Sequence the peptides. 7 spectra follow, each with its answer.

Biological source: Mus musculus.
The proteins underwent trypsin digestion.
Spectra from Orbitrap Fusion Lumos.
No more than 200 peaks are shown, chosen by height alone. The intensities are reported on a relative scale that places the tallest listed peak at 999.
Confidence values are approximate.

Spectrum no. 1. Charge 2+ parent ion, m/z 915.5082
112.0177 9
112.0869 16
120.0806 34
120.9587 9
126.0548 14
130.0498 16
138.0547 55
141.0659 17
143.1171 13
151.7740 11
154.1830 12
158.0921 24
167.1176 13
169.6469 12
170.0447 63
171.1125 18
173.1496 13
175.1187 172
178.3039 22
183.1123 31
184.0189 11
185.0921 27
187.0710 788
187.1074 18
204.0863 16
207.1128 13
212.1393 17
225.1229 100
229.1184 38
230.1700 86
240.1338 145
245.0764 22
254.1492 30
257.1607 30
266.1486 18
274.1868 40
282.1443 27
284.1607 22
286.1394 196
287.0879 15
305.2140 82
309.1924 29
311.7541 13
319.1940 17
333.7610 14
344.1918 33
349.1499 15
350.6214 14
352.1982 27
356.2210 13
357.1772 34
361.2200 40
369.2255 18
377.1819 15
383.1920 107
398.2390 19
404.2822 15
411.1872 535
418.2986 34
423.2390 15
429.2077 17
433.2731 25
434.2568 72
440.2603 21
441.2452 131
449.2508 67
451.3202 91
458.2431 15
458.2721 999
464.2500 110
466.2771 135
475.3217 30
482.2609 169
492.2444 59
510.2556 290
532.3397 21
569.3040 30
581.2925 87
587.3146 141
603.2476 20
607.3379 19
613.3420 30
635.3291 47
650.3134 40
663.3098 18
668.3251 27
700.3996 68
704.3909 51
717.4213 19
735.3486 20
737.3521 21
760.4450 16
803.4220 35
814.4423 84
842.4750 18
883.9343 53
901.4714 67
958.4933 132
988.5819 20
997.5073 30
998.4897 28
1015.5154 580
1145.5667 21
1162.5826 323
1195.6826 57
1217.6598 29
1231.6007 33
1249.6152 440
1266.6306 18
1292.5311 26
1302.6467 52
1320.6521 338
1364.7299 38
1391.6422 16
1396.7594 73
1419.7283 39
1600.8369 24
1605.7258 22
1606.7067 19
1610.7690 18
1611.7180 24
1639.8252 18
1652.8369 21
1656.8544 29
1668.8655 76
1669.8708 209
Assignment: (tmtpro)-EGGSPALSTLFPPPR - good, 90%
Interpreted peaks: 175.1187 -> y1; 466.2771 -> y4; 305.2140 -> whole tag; 1396.7594 -> y14; 434.2568 -> b1; 449.2508 -> y4-17; 1195.6826 -> y11; 635.3291 -> b4; 1364.7299 -> b11; 803.4220 -> b6; 120.0806 -> immonium F; 613.3420 -> y5; 1217.6598 -> b10; 352.1982 -> y3-17; 158.0921 -> y1-17; 607.3379 -> a4; 369.2255 -> y3; 112.0869 -> immonium R-17

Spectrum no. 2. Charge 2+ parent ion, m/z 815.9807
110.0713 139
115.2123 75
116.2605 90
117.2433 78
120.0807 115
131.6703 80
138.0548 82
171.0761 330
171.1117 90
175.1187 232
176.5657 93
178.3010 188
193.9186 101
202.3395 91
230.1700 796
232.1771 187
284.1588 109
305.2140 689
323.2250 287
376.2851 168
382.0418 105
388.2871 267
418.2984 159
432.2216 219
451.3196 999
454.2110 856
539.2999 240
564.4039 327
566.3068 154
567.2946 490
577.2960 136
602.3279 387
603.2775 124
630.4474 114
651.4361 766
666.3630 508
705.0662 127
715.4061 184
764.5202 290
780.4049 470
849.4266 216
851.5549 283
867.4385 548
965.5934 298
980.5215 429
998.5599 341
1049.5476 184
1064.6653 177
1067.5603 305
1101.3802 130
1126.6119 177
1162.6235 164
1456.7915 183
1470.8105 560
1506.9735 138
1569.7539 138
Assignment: [+304.2071]-C[+45.9877]IVNSISLK[+304.2071] - good, 90%
Interpreted peaks: 451.3196 -> y1; 454.2110 -> b1; 651.4361 -> y3; 305.2140 -> whole tag; 867.4385 -> b5; 666.3630 -> b3; 567.2946 -> b2; 780.4049 -> b4; 980.5215 -> b6; 564.4039 -> y2; 1067.5603 -> b7; 965.5934 -> y6; 764.5202 -> y4; 851.5549 -> y5; 539.2999 -> a2; 849.4266 -> b5-18; 1049.5476 -> b7-18; 1064.6653 -> y7; 1162.6235 -> b8-18

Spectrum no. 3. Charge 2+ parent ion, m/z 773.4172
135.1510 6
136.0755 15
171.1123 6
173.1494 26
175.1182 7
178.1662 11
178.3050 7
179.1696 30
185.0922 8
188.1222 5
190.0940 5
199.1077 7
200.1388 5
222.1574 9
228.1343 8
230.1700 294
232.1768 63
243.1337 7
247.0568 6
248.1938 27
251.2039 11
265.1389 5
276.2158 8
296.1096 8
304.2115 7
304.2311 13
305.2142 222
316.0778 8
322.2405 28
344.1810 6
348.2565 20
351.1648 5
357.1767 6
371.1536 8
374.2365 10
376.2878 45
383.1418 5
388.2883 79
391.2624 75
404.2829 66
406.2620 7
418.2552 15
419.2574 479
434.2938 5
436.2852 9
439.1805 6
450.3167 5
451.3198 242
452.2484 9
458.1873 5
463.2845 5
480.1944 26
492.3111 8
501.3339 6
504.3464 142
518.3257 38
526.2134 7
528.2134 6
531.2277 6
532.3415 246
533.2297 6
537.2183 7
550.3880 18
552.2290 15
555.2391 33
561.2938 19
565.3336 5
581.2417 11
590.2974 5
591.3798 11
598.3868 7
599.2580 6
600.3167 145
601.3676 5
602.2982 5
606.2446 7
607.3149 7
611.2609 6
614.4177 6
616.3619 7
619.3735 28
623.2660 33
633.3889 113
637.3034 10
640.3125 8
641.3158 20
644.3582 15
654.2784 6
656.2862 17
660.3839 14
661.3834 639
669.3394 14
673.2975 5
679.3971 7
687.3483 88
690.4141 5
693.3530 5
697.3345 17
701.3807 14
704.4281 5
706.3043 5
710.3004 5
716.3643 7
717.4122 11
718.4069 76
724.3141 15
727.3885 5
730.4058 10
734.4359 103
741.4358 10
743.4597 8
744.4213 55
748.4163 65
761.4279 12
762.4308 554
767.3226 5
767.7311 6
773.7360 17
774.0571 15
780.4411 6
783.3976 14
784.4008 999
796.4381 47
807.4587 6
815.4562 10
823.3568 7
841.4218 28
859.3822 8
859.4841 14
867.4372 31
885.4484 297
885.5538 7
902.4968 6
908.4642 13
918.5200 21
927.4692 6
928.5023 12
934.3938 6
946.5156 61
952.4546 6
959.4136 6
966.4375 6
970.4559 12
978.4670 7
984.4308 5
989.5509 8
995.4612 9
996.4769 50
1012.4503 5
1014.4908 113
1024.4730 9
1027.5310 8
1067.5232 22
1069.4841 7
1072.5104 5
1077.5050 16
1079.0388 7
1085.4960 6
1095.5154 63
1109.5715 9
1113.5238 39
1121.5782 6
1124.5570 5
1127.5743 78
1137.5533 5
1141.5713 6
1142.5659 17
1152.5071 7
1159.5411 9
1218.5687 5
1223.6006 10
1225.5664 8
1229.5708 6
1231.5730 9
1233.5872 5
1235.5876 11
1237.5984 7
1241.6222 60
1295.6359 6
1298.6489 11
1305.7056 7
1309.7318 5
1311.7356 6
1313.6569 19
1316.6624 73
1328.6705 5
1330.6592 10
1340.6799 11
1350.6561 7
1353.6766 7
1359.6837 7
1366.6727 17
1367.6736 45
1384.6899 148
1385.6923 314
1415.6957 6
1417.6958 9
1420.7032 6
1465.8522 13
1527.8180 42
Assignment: [+304.2071]-NLETPSC[+45.9877]K[+304.2071] - good, 90%
Interpreted peaks: 784.4008 -> y4; 661.3834 -> b3; 762.4308 -> b4; 419.2574 -> b1; 885.4484 -> y5; 532.3415 -> b2; 451.3198 -> y1; 305.2142 -> whole tag; 600.3167 -> y2; 504.3464 -> a2; 1014.4908 -> y6; 633.3889 -> a3; 734.4359 -> a4; 687.3483 -> y3; 1127.5743 -> y7; 391.2624 -> a1; 1095.5154 -> b7; 946.5156 -> b6; 744.4213 -> b4-18; 996.4769 -> y6-18; 867.4372 -> y5-18; 1067.5232 -> a7; 918.5200 -> a6; 1077.5050 -> b7-18; 644.3582 -> b3-17; 859.4841 -> b5; 669.3394 -> y3-18; 928.5023 -> b6-18; 1109.5715 -> y7-18; 185.0922 -> int PS; 243.1337 -> int LE; 199.1077 -> int TP; 171.1123 -> int TP-28; 344.1810 -> int LET; 135.1510 -> reporter; 434.2938 -> y1-17

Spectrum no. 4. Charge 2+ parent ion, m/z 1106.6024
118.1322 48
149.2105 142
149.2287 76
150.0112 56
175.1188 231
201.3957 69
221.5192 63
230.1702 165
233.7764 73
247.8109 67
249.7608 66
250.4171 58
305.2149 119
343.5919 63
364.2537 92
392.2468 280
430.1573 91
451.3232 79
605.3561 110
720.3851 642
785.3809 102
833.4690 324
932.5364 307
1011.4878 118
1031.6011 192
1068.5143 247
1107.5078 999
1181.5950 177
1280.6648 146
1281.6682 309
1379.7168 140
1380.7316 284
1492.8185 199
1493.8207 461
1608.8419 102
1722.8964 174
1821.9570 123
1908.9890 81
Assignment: (tmtpro)-SVNDIVVLGPEQFYATR - firm, 99%
Interpreted peaks: 720.3851 -> b4; 833.4690 -> b5; 932.5364 -> b6; 392.2468 -> b1; 1068.5143 -> y9; 175.1188 -> y1; 1492.8185 -> y13; 1031.6011 -> b7; 1181.5950 -> y10; 1280.6648 -> y11; 305.2149 -> whole tag; 1011.4878 -> y8; 605.3561 -> b3; 364.2537 -> a1

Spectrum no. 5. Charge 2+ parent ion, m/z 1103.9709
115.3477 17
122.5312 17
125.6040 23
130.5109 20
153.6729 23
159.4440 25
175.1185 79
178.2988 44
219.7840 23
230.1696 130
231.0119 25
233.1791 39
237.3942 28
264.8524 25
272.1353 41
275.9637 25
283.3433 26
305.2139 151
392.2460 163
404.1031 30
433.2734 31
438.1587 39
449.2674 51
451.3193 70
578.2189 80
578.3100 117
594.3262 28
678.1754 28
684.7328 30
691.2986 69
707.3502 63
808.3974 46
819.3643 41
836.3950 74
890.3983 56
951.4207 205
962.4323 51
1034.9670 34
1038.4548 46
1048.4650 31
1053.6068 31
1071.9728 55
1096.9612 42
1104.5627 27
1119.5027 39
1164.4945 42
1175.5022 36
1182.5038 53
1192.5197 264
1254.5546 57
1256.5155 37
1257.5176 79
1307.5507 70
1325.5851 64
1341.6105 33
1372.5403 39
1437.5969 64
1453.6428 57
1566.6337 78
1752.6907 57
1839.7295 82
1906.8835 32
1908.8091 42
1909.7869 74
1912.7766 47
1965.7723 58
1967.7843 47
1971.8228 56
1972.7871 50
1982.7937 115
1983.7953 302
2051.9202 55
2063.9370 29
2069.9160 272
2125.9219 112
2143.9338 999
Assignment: [+304.2071]-SGEEEDSGSAAQLGM[+15.9949]C[+45.9877]NR - good, 90%
Interpreted peaks: 1192.5197 -> y12-64; 951.4207 -> b6; 392.2460 -> b1; 305.2139 -> whole tag; 578.3100 -> b3; 578.2189 -> y5-64; 175.1185 -> y1; 836.3950 -> b5; 1307.5507 -> y13-64; 691.2986 -> y6-64; 707.3502 -> b4; 890.3983 -> y8-64; 1071.9728 -> prec-64^2; 1182.5038 -> b9; 449.2674 -> b2; 808.3974 -> a5; 1038.4548 -> b7; 1164.4945 -> b9-18; 272.1353 -> y2-17; 819.3643 -> y7-64; 438.1587 -> y3; 1256.5155 -> y12; 1048.4650 -> y10-64

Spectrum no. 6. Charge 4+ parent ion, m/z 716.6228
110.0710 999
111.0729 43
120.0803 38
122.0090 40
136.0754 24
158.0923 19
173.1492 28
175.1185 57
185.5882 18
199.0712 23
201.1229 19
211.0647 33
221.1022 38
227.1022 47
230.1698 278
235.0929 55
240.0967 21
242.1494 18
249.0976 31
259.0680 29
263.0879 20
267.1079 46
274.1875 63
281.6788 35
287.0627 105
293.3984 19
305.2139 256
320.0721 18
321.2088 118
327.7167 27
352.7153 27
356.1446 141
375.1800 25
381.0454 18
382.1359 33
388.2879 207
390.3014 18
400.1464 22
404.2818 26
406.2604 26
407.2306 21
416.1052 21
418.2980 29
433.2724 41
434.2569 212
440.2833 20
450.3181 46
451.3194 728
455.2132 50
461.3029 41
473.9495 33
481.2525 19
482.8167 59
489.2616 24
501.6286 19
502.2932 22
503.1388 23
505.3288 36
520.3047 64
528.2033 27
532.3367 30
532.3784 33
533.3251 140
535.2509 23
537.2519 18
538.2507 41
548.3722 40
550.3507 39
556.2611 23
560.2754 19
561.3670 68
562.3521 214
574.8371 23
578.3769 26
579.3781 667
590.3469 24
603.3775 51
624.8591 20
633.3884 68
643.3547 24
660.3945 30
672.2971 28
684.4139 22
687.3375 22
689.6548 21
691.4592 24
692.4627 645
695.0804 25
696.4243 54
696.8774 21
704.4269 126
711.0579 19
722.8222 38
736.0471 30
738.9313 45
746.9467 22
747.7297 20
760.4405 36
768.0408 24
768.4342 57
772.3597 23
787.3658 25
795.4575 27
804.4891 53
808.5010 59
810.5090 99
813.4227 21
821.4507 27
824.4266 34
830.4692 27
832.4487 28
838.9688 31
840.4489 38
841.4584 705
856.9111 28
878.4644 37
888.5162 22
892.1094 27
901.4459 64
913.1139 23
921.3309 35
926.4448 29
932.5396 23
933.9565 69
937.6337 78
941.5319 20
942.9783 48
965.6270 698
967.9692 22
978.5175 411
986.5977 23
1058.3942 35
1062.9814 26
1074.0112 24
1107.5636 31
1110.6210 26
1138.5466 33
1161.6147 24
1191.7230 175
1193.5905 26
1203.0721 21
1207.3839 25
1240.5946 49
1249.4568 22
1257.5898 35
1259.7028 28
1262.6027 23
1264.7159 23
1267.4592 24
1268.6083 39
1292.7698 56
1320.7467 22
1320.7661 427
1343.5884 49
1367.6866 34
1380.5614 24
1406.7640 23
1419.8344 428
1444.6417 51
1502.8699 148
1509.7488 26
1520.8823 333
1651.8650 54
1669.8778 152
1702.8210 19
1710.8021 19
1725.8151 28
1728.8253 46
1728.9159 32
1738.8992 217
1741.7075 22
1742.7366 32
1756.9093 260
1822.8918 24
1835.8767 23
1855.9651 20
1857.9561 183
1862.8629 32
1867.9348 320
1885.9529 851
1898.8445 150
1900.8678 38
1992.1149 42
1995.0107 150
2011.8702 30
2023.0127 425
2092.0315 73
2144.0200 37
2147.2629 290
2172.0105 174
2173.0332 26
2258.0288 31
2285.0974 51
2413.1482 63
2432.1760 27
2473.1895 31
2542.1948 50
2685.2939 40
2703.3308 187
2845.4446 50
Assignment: [+304.2071]-EVK[+304.2071]PEEVTC[+45.9877]SEHC[+45.9877]LQK[+304.2071] - good, 90%
Interpreted peaks: 110.0710 -> immonium H; 1885.9529 -> b11; 451.3194 -> y1; 841.4584 -> y4; 965.6270 -> b3; 579.3781 -> y2; 692.4627 -> y3; 1419.8344 -> b7; 1320.7661 -> b6; 2023.0127 -> b12; 978.5175 -> y5; 1520.8823 -> b8; 1867.9348 -> b11-18; 1756.9093 -> b10; 305.2139 -> whole tag; 1738.8992 -> b10-18; 562.3521 -> y2-17; 434.2569 -> b1; 1857.9561 -> a11; 1191.7230 -> b5; 2172.0105 -> b13; 1669.8778 -> b9; 1898.8445 -> y13; 1995.0107 -> a12; 1502.8699 -> b8-18; 356.1446 -> int PEE; 533.3251 -> b2; 287.0627 -> int HC[+45.9877]; 937.6337 -> a3; 561.3670 -> y2-18; 2413.1482 -> b15; 1292.7698 -> a6; 235.0929 -> int C[+45.9877]L-28; 1651.8650 -> b9-18; 1444.6417 -> y9; 2285.0974 -> b14; 455.2132 -> int PEEV; 1343.5884 -> y8; 227.1022 -> int PE; 267.1079 -> int EH; 111.0729 -> immonium H 13C; 722.8222 -> y9^2; 2144.0200 -> a13; 505.3288 -> a2; 281.6788 -> y2-17^2; 824.4266 -> y4-17; 532.3784 -> int VK[+304.2071]; 1728.9159 -> a10; 1107.5636 -> y6; 249.0976 -> int EH-18; 259.0680 -> int HC[+45.9877]-28; 672.2971 -> y8^2; 528.2033 -> int HC[+45.9877]LQ; 406.2604 -> a1; 503.1388 -> int C[+45.9877]SEH; 772.3597 -> y10^2; 556.2611 -> int PEEVT; 400.1464 -> int HC[+45.9877]L; 416.1052 -> int EHC[+45.9877]; 263.0879 -> int C[+45.9877]L; 481.2525 -> y5-17^2; 201.1229 -> int VT; 242.1494 -> int LQ

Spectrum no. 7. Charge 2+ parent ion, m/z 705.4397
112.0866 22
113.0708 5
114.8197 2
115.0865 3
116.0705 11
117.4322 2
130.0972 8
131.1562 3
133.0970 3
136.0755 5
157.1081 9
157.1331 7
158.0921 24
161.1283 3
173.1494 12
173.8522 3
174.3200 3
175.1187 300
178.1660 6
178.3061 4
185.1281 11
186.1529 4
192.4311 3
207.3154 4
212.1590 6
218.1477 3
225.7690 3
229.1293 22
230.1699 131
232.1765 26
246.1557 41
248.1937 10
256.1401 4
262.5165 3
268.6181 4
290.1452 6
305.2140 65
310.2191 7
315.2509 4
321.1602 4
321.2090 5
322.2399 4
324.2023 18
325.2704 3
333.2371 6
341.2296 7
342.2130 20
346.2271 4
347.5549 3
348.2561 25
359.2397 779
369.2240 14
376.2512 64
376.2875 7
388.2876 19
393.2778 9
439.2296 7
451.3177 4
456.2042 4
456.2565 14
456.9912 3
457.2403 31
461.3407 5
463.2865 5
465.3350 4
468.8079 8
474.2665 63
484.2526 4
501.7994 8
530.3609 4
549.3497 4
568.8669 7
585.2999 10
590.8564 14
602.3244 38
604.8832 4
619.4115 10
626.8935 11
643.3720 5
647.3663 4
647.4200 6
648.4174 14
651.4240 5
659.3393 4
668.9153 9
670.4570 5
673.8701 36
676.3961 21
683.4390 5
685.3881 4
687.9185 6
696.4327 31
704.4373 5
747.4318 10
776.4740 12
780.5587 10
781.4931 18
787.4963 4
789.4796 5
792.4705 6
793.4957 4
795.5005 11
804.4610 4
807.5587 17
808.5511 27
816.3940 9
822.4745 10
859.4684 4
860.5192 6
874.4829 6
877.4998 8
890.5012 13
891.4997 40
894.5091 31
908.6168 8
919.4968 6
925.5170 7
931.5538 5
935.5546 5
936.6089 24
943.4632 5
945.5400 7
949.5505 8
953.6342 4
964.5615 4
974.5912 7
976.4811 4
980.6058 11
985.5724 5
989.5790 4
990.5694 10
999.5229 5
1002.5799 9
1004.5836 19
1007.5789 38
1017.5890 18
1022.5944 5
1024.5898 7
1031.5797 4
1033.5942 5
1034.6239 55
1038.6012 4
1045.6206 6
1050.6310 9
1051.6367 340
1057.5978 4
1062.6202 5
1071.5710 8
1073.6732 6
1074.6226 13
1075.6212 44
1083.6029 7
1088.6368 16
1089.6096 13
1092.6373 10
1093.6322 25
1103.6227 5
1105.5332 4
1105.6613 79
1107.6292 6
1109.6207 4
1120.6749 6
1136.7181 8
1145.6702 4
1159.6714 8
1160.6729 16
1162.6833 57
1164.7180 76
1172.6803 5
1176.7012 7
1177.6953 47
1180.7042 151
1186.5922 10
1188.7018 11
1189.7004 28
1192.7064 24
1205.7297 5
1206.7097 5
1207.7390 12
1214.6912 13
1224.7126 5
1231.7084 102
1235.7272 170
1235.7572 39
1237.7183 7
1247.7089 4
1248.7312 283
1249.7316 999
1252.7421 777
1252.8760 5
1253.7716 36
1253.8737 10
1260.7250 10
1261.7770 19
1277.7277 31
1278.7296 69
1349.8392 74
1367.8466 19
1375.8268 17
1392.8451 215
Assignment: (tmtpro)-AK(tmtpro)QDLAR - firm, 99%
Interpreted peaks: 359.2397 -> y3; 1051.6367 -> b4; 175.1187 -> y1; 1164.7180 -> b5; 305.2140 -> whole tag; 376.2512 -> b1; 474.2665 -> y4; 1034.6239 -> y6; 246.1557 -> y2; 1235.7572 -> b6; 602.3244 -> y5; 457.2403 -> y4-17; 696.4327 -> prec-18^2; 808.5511 -> b2; 348.2561 -> a1; 158.0921 -> y1-17; 936.6089 -> b3; 229.1293 -> y2-17; 112.0866 -> immonium R-17; 676.3961 -> int K(tmtpro)QD; 342.2130 -> y3-17; 456.2565 -> y4-18; 585.2999 -> y5-17; 780.5587 -> a2; 157.1081 -> y1-18; 1136.7181 -> a5; 908.6168 -> a3; 341.2296 -> y3-18; 789.4796 -> int K(tmtpro)QDL